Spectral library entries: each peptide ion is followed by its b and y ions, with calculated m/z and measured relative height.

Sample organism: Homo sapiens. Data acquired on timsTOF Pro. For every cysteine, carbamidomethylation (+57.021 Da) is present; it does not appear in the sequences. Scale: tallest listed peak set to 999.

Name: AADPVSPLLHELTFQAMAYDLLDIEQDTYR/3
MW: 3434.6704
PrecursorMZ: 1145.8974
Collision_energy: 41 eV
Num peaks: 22
258.108 157 b3
439.230 179 y3
541.262 268 b6
682.315 597 y5
811.358 745 y6
845.944 999 b16^2
873.406 500 y14^2
911.464 403 b17^2
924.442 216 y7
946.982 656 b18^2
1028.514 813 b19^2
1039.469 619 y8
1086.027 403 b20^2
1130.584 432 b11
1142.570 462 b21^2
1152.553 432 y9
1153.554 291 y19^2
1256.625 492 b23^2
1265.637 537 y10
1313.167 350 b24^2
1380.664 365 y11
1549.755 395 b28^2

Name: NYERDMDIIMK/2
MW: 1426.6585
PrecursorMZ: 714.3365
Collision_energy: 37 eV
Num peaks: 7
504.321 675 y4
678.284 760 b5
809.325 452 b6
924.352 785 b7
1037.436 768 b8
1150.520 999 b9
1281.560 179 b10

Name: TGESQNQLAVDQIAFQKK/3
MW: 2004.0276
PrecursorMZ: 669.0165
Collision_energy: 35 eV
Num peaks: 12
288.119 82 b3
375.151 999 b4
503.210 527 b5
550.335 381 y4
621.372 627 y5
630.869 536 y11^2
745.311 500 b7
859.465 917 y15^2
929.432 318 b9
977.541 500 y8
1076.610 599 y9
1147.647 636 y10

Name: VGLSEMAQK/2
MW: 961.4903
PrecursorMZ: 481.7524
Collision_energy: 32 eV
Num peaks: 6
346.208 972 y3
477.249 861 y4
606.292 889 y5
693.324 486 y6
806.408 467 y7
863.429 999 y8

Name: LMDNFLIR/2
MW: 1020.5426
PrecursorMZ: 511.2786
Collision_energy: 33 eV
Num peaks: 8
288.203 911 y2
401.287 811 y3
548.355 739 y4
621.270 55 b5
662.398 761 y5
734.354 298 b6
777.425 999 y6
908.466 546 y7

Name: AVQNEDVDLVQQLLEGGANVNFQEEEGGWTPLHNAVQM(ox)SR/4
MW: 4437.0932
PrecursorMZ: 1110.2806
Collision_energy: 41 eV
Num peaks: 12
299.171 721 b3
542.257 711 b5
657.284 886 b6
756.352 361 b7
871.379 350 b8
1083.532 93 b10
1173.532 906 y20^2
1211.590 597 b11
1315.606 886 y23^2
1372.628 577 y25^2
1437.149 999 y26^2
1493.691 525 y27^2

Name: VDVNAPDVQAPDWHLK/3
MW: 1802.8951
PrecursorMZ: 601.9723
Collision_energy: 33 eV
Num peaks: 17
314.171 828 b3
397.256 861 y3
398.211 609 y6^2
499.251 747 b5
583.335 682 y4
653.333 812 y11^2
688.852 707 y12^2
698.362 552 y5
711.331 455 b7
745.873 73 y13^2
795.407 747 y14^2
795.415 999 y6
810.399 601 b8
866.452 300 y7
994.510 414 y8
1208.606 89 y10
1305.659 349 y11